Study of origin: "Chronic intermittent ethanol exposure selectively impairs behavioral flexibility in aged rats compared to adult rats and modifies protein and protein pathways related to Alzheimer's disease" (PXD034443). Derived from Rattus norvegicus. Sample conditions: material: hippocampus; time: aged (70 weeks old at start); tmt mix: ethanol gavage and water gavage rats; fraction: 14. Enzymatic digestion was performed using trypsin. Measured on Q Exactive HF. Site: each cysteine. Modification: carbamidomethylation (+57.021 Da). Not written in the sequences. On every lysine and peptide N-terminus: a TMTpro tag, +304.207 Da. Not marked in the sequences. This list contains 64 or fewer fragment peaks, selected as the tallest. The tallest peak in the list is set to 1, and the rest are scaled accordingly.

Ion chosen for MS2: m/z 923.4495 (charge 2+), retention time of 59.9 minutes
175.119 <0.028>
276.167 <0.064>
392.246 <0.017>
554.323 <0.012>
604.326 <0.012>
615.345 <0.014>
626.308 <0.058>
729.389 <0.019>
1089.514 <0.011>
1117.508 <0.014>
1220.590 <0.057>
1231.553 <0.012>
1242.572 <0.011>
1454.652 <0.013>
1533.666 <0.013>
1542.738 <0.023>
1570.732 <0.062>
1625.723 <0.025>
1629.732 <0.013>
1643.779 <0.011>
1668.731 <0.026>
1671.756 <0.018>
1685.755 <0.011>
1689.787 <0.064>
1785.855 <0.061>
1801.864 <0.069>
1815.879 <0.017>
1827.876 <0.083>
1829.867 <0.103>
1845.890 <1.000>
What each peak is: y(1) at 175.12; y(2) at 276.17; y(5) at 615.35; y(6) at 729.39; y(10) at 1220.59; y(12) at 1454.65; b(1) at 392.25; b(3) at 626.31; b(7) at 1117.51; b(8) at 1231.55; b(11) at 1570.73; a(7) at 1089.51; a(11) at 1542.74; precursor at 1845.89
Possible identities: {"SPDFTNENPLETR with a sodium ion in place of a proton (+21.982 Da); the site is not settled": 0.90}
Organism: Rattus norvegicus